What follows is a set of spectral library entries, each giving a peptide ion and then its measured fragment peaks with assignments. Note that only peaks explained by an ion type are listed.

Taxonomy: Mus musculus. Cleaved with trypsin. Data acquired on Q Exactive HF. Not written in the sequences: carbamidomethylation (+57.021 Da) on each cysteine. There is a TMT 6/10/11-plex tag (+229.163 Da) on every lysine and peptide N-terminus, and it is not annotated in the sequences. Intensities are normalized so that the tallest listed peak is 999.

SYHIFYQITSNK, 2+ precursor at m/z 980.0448
101.072 33 imm(Q)
110.072 177 imm(H)
120.081 19 imm(F)
136.076 48 imm(Y)
223.156 92 int. HI-CO
230.171 999 whole tag
251.151 70 int. HI
261.160 44 int. IF
273.135 25 int. YH-CO
283.144 27 int. FY-CO
289.208 114 a1
292.130 59 int. YQ
301.130 108 int. YH
311.140 26 int. FY
317.203 402 b1
376.276 193 y1
398.219 24 int. HIF
414.214 56 int. YHI
439.199 50 int. FYQ
452.271 264 a2
462.256 66 b2-H2O
473.292 29 y2-NH3
480.267 513 b2
490.320 123 y2
552.283 15 int. IFYQ
561.282 23 int. YHIF
577.352 187 y3
589.331 484 a3
599.313 28 b3-H2O
617.326 976 b3
660.389 14 y4-H2O
678.400 275 y4
702.415 145 a4
730.410 318 b4
791.485 123 y5
849.484 57 a5
877.479 176 b5
901.531 13 y6-H2O
902.519 47 y6-NH3
919.541 71 y6
1012.553 37 a6
1040.544 79 b6
1082.607 80 y7
1140.607 19 a7
1168.605 77 b7
1212.647 25 y8-NH3
1229.676 91 y8
1230.678 99 y8 iso1
1281.684 15 b8
1325.731 15 y9-NH3
1342.759 29 y9
1343.771 34 y9 iso1
Confidence: 99%

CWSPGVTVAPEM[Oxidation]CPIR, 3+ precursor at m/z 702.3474
102.056 37 imm(E)
133.043 16 imm(C(cam))
141.102 26 int. AP-CO
155.082 215 int. PG
158.093 40 y1-NH3
169.097 32 int. AP
173.129 199 int. VT-CO
175.119 272 y1
183.113 42 int. VT-H2O
183.149 104 int. PI-CO
199.108 112 int. PE-CO
201.124 142 int. VT
211.145 49 int. PI
227.103 130 int. PE
230.171 557 whole tag
254.150 82 int. PGV
271.177 25 y2-NH3
288.203 26 y2
355.198 41 int. PGVT
362.206 102 a1
368.230 190 y3-NH3
371.174 36 int. WSP
374.139 40 int. PEM[Oxidation]
385.256 175 y3
390.201 400 b1
427.713 41 y7-CH4SO(2+)
459.713 79 y7(2+)
528.260 55 y4-NH3
545.288 108 y4
548.287 119 a2
576.281 304 b2
628.325 275 y5-CH4SO
635.319 172 a3
645.302 215 b3-H2O
663.314 999 b3
692.324 60 y5
757.369 166 y6-CH4SO
789.393 56 a5
817.388 695 b5
821.364 70 y6
854.421 823 y7-CH4SO
888.461 155 a6
916.456 207 b6
918.418 174 y7
925.458 342 y8-CH4SO
989.459 37 y8
990.461 41 y8 iso1
999.493 297 b7-H2O
1017.506 133 b7
1024.523 93 y9-CH4SO
1125.572 70 y10-CH4SO
Confidence: 99%

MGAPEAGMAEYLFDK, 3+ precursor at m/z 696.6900
102.056 38 imm(E)
104.053 344 imm(M)
120.081 112 imm(F)
136.076 412 imm(Y)
161.074 13 int. GM-CO
173.092 22 int. EA-CO
175.090 18 int. MA-CO
189.070 30 int. GM
199.108 20 int. PE-CO
201.087 123 int. EA
203.085 23 int. MA
227.103 47 int. PE
230.170 350 whole tag
249.160 64 int. YL-CO
260.107 27 int. AGM
265.119 41 int. EY-CO
277.155 14 int. YL
293.113 22 int. EY
298.140 27 int. APE
332.128 17 int. MAE
333.216 17 a1
355.161 23 int. GAPE
359.250 16 y1-NH3
361.211 49 b1
364.151 18 int. AEY
376.276 557 y1
418.233 87 b2
461.275 93 a3
473.292 13 y2-H2O
489.270 438 b3
491.303 320 y2
586.324 16 b4
638.372 527 y3
687.371 47 a5
715.367 361 b5
751.456 166 y4
758.407 36 a6
786.403 142 b6
815.429 29 a7
825.414 63 b7-H2O
843.425 999 b7
914.519 64 y5
946.471 62 a8
956.453 21 b8-H2O
974.465 155 b8
1017.511 15 a9
1043.565 26 y6
1045.501 73 b9
1114.600 17 y7
1146.555 35 a10
1174.546 114 b10
Confidence: 99%

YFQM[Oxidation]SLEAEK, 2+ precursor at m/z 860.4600
102.056 15 imm(E)
120.081 30 imm(F)
136.076 30 imm(Y)
230.170 999 whole tag
365.239 162 a1
376.276 186 y1
393.234 229 b1
505.319 69 y2
512.308 102 a2
540.303 137 b2
559.330 380 y3-NH3
576.356 131 y3
640.367 75 a3
668.362 139 b3
688.373 535 y4-NH3
705.398 55 y4
751.399 51 b4-CH4SO
818.485 72 y5
828.458 116 parent-CH4SO(2+)
838.432 68 b5-CH4SO
905.517 61 y6
951.515 29 b6-CH4SO
988.554 63 y7-CH4SO
1052.557 15 y7
1080.557 63 b7-CH4SO
1116.615 22 y8-CH4SO
1151.590 26 b8-CH4SO
1263.686 28 y9-CH4SO
1280.632 22 b9-CH4SO
Confidence: 99%